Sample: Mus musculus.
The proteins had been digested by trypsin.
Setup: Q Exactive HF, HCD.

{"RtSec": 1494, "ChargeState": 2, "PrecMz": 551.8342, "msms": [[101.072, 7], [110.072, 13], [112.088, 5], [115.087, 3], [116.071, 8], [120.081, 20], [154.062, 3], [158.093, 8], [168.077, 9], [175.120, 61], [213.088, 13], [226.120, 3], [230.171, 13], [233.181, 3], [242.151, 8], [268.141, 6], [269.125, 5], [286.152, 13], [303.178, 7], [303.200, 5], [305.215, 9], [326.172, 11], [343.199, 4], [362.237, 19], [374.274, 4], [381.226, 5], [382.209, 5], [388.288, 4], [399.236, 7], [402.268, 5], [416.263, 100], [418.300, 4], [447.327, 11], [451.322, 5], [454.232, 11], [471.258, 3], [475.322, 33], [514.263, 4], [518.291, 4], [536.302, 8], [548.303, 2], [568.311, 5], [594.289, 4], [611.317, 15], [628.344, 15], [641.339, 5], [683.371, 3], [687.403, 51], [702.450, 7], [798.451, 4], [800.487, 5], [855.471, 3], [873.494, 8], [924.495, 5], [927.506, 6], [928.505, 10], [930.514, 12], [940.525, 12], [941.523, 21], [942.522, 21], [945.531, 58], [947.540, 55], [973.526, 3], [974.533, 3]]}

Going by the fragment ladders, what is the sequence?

The precursor ion at m/z 551.8342 carries charge 2+, so its neutral mass is 1101.654 Da.

From the C-terminus, the y series, with water plus one proton (19.018) as its origin:
y1 175.120: +156.102 = R
y2 303.178: +128.058 = Q
y3 416.263: +113.085 = L/I
y5 628.344: +212.081 = perhaps D + P (order unknown)
Interval from the last y ion to the full peptide (MH+): 474.32 = perhaps A + V, or G + L/I, after taking off the terminal +304.21 (order unknown)

b series, read from the N-terminus, beginning at a proton (1.007):
b1 362.237: +361.230 = G with the terminal +304.21
b2 475.322: +113.085 = L/I
b4 687.403: +212.081 = perhaps D + P (order unknown)
b5 800.487: +113.084 = L/I
From the end of the b ladder to the whole peptide (MH+, less water): 284.16 = perhaps Q + R (order unknown)

So far the sequence reads [+304.2071]-GL[212.081 Da]LQR, with masses in place of the unread parts. I and L are not distinguished.

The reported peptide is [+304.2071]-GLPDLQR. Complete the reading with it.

212.081 Da is PD, whose residues add up to 212.080.
Peptide mass: 1101.647 Da (calculated).

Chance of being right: 0.95
Labelled peaks:
101.072  immonium Q
112.088  immonium R-17
158.093  y1-17
175.120  y1
213.088  internal-PD
242.151  internal-LQ
286.152  y2-17
303.178  y2
305.215  intact tag
326.172  internal-LPD
362.237  b1
399.236  y3-17
416.263  y3
447.327  a2
454.232  internal-PDLQ
475.322  b2
514.263  y4-17
611.317  y5-17
628.344  y5
687.403  b4
800.487  b5